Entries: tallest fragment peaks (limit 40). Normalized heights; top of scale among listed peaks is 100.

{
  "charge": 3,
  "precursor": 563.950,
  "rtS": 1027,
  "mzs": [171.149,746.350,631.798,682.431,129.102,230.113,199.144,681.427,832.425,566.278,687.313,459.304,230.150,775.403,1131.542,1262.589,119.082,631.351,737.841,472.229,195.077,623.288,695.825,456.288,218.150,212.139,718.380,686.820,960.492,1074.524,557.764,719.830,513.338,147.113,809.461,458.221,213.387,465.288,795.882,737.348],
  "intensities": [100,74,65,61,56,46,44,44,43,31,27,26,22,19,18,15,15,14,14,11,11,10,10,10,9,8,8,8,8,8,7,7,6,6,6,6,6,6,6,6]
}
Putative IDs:
1) VVTQMGNQGGSGDGVRK (very high, 99%)
Formula: C67H116N24O25S | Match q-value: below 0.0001 | Order taken from the database: G12-D13, G14-R16
Fragment matches: 129.102 = y1-H2O, 147.113 = y1, 171.149 = a2, 199.144 = b2, 230.113 = TQ internal, 459.304 = y4, 472.229 = y10-NH3(2+), 557.764 = y12-NH3(2+), 566.278 = y12(2+), 623.288 = y13-NH3(2+), 631.351 = y6, 631.798 = y13(2+), 686.820 = y14-H2O(2+), 687.313 = y14-NH3(2+), 695.825 = y14(2+), 718.380 = y7, 737.348 = y15-H2O(2+), 737.841 = y15-NH3(2+), 746.350 = y15(2+), 775.403 = y8, 795.882 = y16(2+), 832.425 = y9, 960.492 = y10, 1074.524 = y11, 1131.542 = y12, 1262.589 = y13

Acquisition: The sample originates from Maribacter sp. MAR_2009_72. Experimental condition: strain: MAR_2009_72 (DSM 29384); material: cells; medium: HaHa_100V with 0.3 g/L casamino acids; treatment: galactose; dose: 2 g/L; time: harvest at OD600 0.25. Protease: trypsin. Spectra from Q Exactive HF, fragmentation method HCD.